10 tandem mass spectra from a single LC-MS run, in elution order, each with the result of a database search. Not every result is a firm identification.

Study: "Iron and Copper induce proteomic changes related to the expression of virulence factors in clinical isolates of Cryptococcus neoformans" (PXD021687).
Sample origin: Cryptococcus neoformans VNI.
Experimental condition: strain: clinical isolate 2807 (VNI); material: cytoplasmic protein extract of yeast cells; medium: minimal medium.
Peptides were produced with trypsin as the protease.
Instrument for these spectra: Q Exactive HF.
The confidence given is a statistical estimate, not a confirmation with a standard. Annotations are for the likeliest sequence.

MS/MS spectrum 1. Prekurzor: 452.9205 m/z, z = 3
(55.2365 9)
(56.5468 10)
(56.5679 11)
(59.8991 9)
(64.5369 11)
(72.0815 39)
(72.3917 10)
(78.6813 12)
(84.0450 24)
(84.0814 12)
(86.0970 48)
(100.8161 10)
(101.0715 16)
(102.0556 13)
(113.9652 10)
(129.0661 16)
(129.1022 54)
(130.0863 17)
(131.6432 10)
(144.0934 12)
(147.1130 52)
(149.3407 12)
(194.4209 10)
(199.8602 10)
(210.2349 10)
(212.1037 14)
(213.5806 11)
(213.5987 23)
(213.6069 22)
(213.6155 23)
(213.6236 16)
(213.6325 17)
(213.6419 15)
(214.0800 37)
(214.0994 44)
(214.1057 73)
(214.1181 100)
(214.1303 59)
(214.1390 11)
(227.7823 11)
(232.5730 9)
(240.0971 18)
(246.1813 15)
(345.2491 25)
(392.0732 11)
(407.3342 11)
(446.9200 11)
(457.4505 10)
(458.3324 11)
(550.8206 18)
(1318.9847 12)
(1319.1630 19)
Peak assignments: {"147.1130": "y1", "246.1813": "y2", "345.2491": "y3", "458.3324": "y4", "550.8206": "y10++", "129.1022": "y1-H2O", "130.0863": "y1-NH3", "240.0971": "b2-NH3", "101.0715": "a1", "446.9200": "precursor-H2O+++", "72.0815": "imm V", "84.0450": "imm E-H2O", "84.0814": "imm K-NH3", "86.0970": "imm L/I", "102.0556": "imm E"}
Leading candidate: QQGVKDENIVVK [good, 90%]

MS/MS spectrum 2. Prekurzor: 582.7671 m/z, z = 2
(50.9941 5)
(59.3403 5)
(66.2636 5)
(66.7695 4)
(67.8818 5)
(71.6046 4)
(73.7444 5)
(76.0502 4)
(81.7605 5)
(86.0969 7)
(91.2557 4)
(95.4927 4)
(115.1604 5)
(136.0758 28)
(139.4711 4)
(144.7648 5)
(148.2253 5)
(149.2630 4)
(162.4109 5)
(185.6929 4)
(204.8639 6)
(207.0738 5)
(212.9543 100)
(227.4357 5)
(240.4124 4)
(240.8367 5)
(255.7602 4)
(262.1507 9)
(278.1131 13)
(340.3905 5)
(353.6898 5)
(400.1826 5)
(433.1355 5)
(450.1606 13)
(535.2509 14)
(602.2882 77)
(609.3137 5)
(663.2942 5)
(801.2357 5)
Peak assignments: {"262.1507": "y2", "602.2882": "y5", "278.1131": "b2", "450.1606": "b4", "433.1355": "b4-NH3", "400.1826": "internal NDGI", "86.0969": "imm L/I", "136.0758": "imm Y"}
Leading candidate: YNDGIPQDSR [good, 90%]

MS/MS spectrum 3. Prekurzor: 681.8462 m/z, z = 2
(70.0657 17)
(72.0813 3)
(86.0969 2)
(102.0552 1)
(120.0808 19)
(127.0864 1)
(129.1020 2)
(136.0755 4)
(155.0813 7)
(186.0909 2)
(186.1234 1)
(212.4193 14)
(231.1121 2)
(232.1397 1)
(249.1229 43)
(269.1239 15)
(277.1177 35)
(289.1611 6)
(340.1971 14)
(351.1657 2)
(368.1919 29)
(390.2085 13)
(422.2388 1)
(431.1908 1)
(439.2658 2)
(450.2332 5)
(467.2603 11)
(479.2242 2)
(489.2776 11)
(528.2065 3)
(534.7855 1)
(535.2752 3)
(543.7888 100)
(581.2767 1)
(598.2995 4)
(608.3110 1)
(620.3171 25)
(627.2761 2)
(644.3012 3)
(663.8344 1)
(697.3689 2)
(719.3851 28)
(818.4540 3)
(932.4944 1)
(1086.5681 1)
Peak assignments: {"232.1397": "y2", "289.1611": "y3", "390.2085": "y4", "489.2776": "y5", "620.3171": "y6", "719.3851": "y7", "818.4540": "y8", "932.4944": "y9", "1086.5681": "y11", "543.7888": "y11++", "608.3110": "y12++", "277.1177": "b2", "431.1908": "b4", "644.3012": "b6", "534.7855": "y11-H2O++", "535.2752": "y11-NH3++", "528.2065": "b5-NH3", "627.2761": "b6-NH3", "249.1229": "a2", "127.0864": "internal PG-CO", "155.0813": "internal PG", "269.1239": "internal PGN", "368.1919": "internal PGNV", "467.2603": "internal PGNVV", "598.2995": "internal PGNVVM", "70.0657": "imm P", "72.0813": "imm V", "102.0552": "imm E", "120.0808": "imm F"}
Leading candidate: FEPGNVVMVTGGR [firm, 99%]

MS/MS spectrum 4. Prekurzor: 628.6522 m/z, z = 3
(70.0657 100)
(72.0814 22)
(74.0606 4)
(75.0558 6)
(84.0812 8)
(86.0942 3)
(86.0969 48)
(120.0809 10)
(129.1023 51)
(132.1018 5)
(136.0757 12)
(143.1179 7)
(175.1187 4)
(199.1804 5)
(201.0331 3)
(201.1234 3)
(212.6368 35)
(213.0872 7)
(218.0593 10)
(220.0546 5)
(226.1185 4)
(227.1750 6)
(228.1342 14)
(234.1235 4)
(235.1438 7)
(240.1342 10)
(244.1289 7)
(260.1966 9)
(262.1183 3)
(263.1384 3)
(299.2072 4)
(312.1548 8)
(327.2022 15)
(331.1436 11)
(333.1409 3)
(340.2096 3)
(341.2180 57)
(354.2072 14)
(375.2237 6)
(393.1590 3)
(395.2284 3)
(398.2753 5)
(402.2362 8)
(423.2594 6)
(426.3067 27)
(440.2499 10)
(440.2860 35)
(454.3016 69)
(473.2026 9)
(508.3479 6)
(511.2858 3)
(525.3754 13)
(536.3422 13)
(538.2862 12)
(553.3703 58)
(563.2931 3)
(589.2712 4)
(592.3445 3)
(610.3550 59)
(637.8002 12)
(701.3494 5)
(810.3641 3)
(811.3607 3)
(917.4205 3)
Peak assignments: {"132.1018": "y1", "260.1966": "y2", "375.2237": "y3", "538.2862": "y4", "701.3494": "y5", "917.4205": "y7", "589.2712": "y9++", "637.8002": "y10++", "299.2072": "b3", "511.2858": "b5", "610.3550": "b6", "354.2072": "b7++", "592.3445": "b6-H2O", "143.1179": "a2", "312.1548": "internal PDV", "440.2499": "internal KPDV", "473.2026": "internal PPYD", "70.0657": "imm P", "72.0814": "imm V", "74.0606": "imm T", "84.0812": "imm K-NH3", "86.0969": "imm L/I", "136.0757": "imm Y"}
Leading candidate: GLKPDVPPYDTYYDKL [firm, 99%]

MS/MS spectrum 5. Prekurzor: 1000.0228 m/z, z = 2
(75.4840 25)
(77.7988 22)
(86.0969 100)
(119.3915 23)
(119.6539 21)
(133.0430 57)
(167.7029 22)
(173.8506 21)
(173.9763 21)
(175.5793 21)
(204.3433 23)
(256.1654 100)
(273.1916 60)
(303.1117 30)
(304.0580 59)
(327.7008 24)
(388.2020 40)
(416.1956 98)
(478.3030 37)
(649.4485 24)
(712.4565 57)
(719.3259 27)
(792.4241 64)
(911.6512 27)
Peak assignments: {"478.3030": "y4", "792.4241": "y15++", "256.1654": "b3", "416.1956": "b4", "388.2020": "a4", "86.0969": "imm L/I", "133.0430": "imm C(cam)"}
Leading candidate: AALC(+57.02)PPGEVENNGVIAFIK [tentative, 60%]

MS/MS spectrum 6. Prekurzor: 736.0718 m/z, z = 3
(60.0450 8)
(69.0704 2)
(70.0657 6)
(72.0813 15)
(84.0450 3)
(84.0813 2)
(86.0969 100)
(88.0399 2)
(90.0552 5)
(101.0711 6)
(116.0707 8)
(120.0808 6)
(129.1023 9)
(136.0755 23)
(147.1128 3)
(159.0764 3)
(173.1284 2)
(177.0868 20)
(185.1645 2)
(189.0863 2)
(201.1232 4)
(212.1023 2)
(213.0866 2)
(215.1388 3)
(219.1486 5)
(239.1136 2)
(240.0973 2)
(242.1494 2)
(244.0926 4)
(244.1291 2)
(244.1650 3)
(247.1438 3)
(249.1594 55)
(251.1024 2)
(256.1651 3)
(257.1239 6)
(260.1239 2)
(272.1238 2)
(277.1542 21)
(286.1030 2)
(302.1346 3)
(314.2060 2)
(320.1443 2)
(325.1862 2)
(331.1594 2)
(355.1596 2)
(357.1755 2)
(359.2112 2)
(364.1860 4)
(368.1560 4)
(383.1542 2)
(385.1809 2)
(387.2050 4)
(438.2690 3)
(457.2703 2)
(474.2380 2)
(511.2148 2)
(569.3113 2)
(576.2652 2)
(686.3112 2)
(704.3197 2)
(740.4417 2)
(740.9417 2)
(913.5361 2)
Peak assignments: {"147.1128": "y1", "244.1650": "y2", "913.5361": "y9", "457.2703": "y9++", "740.4417": "y14++", "277.1542": "b2", "364.1860": "b3", "129.1023": "y1-H2O", "249.1594": "a2", "159.0764": "internal AS", "173.1284": "internal SL-CO", "189.0863": "internal TS", "201.1232": "internal SL", "213.0866": "internal PD", "215.1388": "internal LT", "251.1024": "internal YS", "314.2060": "internal SLL", "60.0450": "imm S", "70.0657": "imm P", "84.0450": "imm E-H2O", "84.0813": "imm K-NH3", "86.0969": "imm L/I", "88.0399": "imm D", "120.0808": "imm F", "136.0755": "imm Y", "740.9417": "y14++ iso1"}
Leading candidate: IYSSEFPDLKLPASLLTSPK [good, 90%]

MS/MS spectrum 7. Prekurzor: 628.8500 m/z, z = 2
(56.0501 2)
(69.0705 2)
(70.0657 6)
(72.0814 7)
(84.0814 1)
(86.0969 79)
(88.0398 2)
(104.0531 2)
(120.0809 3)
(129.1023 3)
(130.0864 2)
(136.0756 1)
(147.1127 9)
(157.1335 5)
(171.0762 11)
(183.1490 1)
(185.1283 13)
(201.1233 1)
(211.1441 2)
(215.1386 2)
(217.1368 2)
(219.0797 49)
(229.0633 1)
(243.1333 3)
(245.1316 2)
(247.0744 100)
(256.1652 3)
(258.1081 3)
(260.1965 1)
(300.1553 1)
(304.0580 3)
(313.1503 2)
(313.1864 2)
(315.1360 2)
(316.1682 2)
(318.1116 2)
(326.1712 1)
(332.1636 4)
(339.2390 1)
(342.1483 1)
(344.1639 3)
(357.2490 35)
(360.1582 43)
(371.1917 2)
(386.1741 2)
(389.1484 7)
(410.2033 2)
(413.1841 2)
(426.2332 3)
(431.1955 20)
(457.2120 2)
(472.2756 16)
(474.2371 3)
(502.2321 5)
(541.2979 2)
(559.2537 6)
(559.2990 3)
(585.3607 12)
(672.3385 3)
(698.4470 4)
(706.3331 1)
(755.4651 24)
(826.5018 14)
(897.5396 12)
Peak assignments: {"147.1127": "y1", "260.1965": "y2", "357.2490": "y3", "472.2756": "y4", "585.3607": "y5", "698.4470": "y6", "755.4651": "y7", "826.5018": "y8", "897.5396": "y9", "247.0744": "b2", "360.1582": "b3", "431.1955": "b4", "502.2321": "b5", "559.2537": "b6", "672.3385": "b7", "129.1023": "y1-H2O", "130.0864": "y1-NH3", "339.2390": "y3-H2O", "229.0633": "b2-H2O", "342.1483": "b3-H2O", "413.1841": "b4-H2O", "88.0398": "a1", "219.0797": "a2", "332.1636": "a3", "474.2371": "a5", "157.1335": "internal IA-CO", "183.1490": "internal PL-CO", "185.1283": "internal IA", "211.1441": "internal PL", "217.1368": "internal MI-CO", "245.1316": "internal MI", "256.1652": "internal IAA", "313.1864": "internal IAAG", "316.1682": "internal MIA", "326.1712": "internal LDP", "70.0657": "imm P", "84.0814": "imm K-NH3", "86.0969": "imm L/I", "104.0531": "imm M"}
Leading candidate: DMIAAGILDPLK [firm, 99%]

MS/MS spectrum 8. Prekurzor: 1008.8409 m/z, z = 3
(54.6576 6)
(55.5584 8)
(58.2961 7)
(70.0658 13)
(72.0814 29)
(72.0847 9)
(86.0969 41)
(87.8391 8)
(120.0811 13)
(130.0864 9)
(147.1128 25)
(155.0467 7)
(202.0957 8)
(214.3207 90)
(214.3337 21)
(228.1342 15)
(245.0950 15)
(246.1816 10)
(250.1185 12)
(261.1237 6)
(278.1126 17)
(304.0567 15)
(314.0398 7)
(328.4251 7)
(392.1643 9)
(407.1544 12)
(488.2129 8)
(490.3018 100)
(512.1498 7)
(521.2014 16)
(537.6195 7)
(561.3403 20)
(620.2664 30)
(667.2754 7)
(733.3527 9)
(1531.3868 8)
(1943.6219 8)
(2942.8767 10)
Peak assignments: {"147.1128": "y1", "246.1816": "y2", "490.3018": "y4", "561.3403": "y5", "278.1126": "b2", "407.1544": "b3", "521.2014": "b4", "620.2664": "b5", "733.3527": "b6", "130.0864": "y1-NH3", "250.1185": "a2", "228.1342": "internal IN", "70.0658": "imm P", "72.0814": "imm V", "86.0969": "imm L/I", "120.0811": "imm F"}
Leading candidate: NYENVLGYNVGNEVINLASNTNAAPFVK [good, 90%]

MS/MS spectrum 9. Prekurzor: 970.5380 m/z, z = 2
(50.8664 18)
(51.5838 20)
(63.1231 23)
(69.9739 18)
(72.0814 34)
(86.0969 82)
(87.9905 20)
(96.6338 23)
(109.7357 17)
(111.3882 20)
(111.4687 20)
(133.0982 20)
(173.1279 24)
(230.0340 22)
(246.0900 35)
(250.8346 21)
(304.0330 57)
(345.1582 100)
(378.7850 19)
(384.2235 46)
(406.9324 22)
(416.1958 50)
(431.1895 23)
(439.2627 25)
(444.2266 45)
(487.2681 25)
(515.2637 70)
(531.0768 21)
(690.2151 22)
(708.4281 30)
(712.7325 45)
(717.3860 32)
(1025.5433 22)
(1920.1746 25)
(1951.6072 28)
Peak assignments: {"717.3860": "y7", "246.0900": "b2", "345.1582": "b3", "444.2266": "b4", "515.2637": "b5", "487.2681": "a5", "384.2235": "internal NVVA", "72.0814": "imm V", "86.0969": "imm L/I"}
Leading candidate: MNVVAPNLSALIGETIAAR [good, 90%]

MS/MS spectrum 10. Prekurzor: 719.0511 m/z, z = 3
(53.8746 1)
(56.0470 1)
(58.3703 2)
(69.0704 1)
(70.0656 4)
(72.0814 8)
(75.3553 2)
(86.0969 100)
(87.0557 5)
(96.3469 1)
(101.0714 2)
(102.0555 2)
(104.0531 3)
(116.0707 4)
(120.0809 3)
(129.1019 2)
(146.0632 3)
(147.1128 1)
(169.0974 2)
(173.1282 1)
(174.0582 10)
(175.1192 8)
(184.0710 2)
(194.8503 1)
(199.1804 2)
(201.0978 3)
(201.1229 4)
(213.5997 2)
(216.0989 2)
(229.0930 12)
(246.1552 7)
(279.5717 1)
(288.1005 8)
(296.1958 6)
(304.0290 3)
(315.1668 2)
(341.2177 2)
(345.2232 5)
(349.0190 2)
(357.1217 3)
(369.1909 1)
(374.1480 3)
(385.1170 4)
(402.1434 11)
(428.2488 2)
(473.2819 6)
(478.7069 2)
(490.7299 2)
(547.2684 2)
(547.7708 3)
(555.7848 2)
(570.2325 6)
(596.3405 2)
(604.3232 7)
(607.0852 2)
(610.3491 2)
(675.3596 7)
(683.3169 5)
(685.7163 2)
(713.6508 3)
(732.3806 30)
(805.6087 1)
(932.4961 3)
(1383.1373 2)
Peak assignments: {"175.1192": "y1", "246.1552": "y2", "345.2232": "y3", "473.2819": "y4", "604.3232": "y5", "675.3596": "y6", "732.3806": "y7", "932.4961": "y9", "174.0582": "b1", "288.1005": "b2", "402.1434": "b3", "570.2325": "b5", "683.3169": "b6", "385.1170": "b3-NH3", "146.0632": "a1", "374.1480": "a3", "169.0974": "internal PA", "173.1282": "internal IS-CO", "201.0978": "internal NN-CO", "201.1229": "internal IS", "229.0930": "internal NN", "315.1668": "internal ISN", "341.2177": "internal NLI", "428.2488": "internal ISNL", "596.3405": "internal PAISNL", "70.0656": "imm P", "72.0814": "imm V", "86.0969": "imm L/I", "87.0557": "imm N", "101.0714": "imm Q", "104.0531": "imm M"}
Leading candidate: (+42.01)-MNNPAISNLILSLGAMQVAR [firm, 99%]